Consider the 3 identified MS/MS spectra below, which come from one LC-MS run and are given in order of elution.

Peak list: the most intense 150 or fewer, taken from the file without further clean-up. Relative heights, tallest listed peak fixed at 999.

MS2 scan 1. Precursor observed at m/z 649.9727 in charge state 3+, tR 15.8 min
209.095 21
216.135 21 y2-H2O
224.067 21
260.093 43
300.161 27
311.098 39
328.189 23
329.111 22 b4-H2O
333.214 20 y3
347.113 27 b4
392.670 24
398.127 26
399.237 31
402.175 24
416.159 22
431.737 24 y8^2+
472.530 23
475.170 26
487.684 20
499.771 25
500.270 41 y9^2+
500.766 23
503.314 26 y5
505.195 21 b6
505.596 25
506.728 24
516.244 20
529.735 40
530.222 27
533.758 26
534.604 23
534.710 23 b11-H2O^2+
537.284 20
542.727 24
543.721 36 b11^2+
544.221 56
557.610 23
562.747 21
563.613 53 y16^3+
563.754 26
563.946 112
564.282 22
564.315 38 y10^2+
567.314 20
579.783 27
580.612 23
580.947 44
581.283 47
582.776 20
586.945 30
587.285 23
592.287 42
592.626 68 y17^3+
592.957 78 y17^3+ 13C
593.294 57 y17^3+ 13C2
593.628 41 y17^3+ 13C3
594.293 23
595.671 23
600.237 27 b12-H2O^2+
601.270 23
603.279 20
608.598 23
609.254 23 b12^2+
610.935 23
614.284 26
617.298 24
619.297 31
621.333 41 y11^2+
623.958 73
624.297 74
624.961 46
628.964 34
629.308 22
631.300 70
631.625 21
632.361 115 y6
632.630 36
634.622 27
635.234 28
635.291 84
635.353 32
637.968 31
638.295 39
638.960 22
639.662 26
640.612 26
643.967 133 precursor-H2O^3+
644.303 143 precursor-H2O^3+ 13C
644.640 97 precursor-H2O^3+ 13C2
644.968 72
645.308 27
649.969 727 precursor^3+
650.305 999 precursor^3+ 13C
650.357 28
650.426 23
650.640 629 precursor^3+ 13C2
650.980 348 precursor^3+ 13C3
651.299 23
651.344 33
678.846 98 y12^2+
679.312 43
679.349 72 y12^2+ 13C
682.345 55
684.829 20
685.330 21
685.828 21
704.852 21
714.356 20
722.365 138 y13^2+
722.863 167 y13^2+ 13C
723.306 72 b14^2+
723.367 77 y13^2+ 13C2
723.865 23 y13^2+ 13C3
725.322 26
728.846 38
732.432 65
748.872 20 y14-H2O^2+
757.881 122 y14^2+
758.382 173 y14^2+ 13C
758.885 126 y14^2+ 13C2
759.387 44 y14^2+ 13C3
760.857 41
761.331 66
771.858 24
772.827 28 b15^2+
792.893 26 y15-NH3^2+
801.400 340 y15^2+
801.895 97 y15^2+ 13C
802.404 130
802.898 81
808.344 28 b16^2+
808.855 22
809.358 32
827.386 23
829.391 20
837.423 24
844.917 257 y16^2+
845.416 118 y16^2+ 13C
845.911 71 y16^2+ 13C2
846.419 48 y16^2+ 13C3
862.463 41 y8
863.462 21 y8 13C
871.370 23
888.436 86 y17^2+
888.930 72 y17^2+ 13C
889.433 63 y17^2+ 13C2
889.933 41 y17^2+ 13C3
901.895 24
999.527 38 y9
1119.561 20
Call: GDSSSASDNKHMVEVAVSK
Posterior probability: 0.99

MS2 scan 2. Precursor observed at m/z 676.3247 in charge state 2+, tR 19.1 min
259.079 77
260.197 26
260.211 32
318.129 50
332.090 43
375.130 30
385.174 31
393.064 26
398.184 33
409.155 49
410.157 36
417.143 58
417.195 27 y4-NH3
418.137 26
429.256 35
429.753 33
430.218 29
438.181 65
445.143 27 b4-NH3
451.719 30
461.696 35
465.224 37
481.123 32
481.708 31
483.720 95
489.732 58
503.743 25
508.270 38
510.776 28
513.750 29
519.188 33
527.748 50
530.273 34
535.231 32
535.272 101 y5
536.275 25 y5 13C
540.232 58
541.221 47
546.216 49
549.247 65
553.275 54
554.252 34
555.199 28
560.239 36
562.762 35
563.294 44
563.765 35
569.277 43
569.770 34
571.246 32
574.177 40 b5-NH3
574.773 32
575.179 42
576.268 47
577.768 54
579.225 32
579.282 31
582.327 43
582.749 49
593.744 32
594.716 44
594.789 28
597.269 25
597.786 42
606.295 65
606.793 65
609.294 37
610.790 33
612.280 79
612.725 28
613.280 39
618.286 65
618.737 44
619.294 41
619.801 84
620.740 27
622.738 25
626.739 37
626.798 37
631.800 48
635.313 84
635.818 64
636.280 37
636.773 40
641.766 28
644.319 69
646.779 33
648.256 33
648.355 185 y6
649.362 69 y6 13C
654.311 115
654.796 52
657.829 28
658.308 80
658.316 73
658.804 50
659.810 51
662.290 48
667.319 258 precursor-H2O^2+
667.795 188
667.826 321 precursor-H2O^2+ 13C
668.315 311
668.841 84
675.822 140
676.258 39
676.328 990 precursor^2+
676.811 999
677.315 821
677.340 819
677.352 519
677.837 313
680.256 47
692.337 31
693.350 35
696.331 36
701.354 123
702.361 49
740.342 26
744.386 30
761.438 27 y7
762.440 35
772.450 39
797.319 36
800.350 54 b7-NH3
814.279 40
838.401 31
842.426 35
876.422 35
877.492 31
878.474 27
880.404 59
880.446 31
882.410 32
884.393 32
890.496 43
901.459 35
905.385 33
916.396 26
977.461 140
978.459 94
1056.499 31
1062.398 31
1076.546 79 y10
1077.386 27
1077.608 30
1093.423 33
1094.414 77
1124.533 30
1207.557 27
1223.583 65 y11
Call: QM[Oxidation]GEEIITDTAK
Posterior probability: 0.90

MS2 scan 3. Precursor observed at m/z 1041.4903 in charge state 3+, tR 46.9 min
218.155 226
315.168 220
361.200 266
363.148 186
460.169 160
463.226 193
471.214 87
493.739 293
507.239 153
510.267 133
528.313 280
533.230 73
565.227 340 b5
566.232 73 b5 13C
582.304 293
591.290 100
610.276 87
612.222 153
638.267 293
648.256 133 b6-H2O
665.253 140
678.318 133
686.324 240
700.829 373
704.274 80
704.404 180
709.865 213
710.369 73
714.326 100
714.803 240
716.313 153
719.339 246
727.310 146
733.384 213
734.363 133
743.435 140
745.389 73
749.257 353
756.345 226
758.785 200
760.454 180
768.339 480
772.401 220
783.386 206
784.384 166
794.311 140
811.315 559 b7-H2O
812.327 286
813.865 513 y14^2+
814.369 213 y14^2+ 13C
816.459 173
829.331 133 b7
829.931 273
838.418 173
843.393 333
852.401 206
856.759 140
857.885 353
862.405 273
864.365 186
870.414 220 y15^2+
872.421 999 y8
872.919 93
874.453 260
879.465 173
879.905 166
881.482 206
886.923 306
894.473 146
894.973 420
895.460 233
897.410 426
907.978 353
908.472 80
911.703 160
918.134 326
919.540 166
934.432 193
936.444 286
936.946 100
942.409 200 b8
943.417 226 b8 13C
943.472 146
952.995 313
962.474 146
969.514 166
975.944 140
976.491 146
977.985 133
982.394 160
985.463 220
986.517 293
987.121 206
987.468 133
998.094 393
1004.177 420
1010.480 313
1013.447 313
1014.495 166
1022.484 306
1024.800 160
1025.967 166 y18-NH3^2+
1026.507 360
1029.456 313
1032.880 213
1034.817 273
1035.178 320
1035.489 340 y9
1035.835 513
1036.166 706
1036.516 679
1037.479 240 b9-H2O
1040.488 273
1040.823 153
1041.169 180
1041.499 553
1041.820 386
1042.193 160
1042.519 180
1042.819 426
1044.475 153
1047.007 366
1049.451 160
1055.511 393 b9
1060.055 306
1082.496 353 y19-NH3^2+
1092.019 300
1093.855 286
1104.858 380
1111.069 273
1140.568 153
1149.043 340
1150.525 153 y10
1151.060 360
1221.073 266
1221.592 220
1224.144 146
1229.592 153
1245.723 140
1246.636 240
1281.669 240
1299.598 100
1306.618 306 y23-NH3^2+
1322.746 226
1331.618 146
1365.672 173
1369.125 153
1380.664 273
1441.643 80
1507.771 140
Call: DSYQATYILDNVINNFTDYPDVVDEAK
Posterior probability: 0.90

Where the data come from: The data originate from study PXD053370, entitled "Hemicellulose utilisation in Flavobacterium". Taxonomy: Flavobacterium sp. F52. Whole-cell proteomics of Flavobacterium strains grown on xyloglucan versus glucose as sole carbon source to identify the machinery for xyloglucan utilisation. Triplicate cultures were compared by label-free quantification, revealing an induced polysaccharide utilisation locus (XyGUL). Sample conditions: strain: DSM2064 (UW101); material: whole cells; medium: minimal A medium with xyloglucan. Digestion: trypsin. These spectra were measured on Orbitrap Fusion.